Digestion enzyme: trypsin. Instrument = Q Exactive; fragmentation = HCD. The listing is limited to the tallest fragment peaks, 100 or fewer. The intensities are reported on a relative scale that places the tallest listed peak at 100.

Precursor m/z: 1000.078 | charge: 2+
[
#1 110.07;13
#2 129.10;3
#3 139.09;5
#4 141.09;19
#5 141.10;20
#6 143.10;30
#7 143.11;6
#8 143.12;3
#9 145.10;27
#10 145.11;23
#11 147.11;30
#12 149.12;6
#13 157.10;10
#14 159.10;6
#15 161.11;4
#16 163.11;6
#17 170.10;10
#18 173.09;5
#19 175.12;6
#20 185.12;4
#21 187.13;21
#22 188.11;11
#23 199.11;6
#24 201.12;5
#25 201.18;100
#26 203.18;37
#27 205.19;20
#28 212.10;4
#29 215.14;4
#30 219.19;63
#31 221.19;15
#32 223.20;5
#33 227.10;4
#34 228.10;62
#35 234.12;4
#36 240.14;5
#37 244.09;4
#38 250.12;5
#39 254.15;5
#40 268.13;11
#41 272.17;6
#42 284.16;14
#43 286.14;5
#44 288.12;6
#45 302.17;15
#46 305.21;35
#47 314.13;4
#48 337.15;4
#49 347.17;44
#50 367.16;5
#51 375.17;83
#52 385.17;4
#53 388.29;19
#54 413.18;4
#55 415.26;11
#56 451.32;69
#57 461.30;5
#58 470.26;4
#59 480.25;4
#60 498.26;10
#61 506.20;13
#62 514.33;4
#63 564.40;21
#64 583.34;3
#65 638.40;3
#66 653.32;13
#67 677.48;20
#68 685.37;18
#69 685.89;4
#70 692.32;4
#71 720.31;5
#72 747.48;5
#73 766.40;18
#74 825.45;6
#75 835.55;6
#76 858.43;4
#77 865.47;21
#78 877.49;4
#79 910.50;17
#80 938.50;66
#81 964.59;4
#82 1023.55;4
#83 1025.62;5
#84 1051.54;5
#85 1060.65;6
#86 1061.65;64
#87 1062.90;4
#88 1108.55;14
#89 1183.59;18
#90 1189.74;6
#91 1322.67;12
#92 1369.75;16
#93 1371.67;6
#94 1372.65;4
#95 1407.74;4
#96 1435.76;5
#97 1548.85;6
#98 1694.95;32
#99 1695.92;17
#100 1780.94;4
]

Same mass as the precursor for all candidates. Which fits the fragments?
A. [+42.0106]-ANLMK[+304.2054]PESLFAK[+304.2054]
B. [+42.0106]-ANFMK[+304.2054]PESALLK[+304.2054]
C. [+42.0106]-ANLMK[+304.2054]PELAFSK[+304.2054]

Choose B, [+42.0106]-ANFMK[+304.2054]PESALLK[+304.2054]. Matched b and y ions stand at 3 for A, 14 for B and 3 for C.

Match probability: 99%
Fragment ions: 451.32 is y1; 564.40 is y2; 677.48 is y3; 835.55 is y5; 964.59 is y6; 1061.65 is y7; 747.48 is y8^2+; 228.10 is b2; 375.17 is b3; 506.20 is b4; 938.50 is b5; 1322.67 is b9; 1435.76 is b10; 1548.85 is b11; 653.32 is b9-NH3^2+; 766.40 is b11-NH3^2+; 347.17 is a3; 288.12 is internal-ESA; 314.13 is internal-PES; 385.17 is internal-PESA; 498.26 is internal-PESAL; 825.45 is internal-NFMK[+304.2054]; 305.21 is cleaved tag